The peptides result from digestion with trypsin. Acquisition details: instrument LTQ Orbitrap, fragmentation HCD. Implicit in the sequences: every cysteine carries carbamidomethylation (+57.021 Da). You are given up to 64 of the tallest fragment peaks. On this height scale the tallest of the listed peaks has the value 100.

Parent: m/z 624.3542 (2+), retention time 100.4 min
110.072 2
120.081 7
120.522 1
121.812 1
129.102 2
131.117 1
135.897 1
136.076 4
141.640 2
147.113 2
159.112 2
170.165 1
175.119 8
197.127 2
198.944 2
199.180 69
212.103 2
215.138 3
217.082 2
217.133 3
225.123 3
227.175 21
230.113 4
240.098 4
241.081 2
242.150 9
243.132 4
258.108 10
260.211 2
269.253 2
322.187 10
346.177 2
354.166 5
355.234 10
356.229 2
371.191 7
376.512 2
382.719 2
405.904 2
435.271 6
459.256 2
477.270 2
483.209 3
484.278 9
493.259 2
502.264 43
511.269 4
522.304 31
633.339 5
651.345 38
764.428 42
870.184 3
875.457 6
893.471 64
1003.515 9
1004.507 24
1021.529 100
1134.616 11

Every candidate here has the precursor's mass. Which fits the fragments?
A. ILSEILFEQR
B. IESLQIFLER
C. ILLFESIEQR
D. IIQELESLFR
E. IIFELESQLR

Result: D, IIQELESLFR.

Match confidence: 0.99
Fragment matches: imm F = 120.08, y1 = 175.12, a2 = 199.18, internal EL-CO = 215.14, internal ES = 217.08, internal EL-H2O = 225.12, b2 = 227.18, internal QE-CO = 230.11, internal QE-H2O = 240.10, internal IQ = 242.15, internal EL = 243.13, internal QE = 258.11, y2 = 322.19, b3 = 355.23, internal IQE = 371.19, y6(2+) = 382.72, y3 = 435.27, b4 = 484.28, y8-H2O(2+) = 502.26, y8(2+) = 511.27, y4 = 522.30, y5-H2O = 633.34, y5 = 651.35, y6 = 764.43, y7-H2O = 875.46, y7 = 893.47, y8-H2O = 1003.52, y8-NH3 = 1004.51, y8 = 1021.53, y9 = 1134.62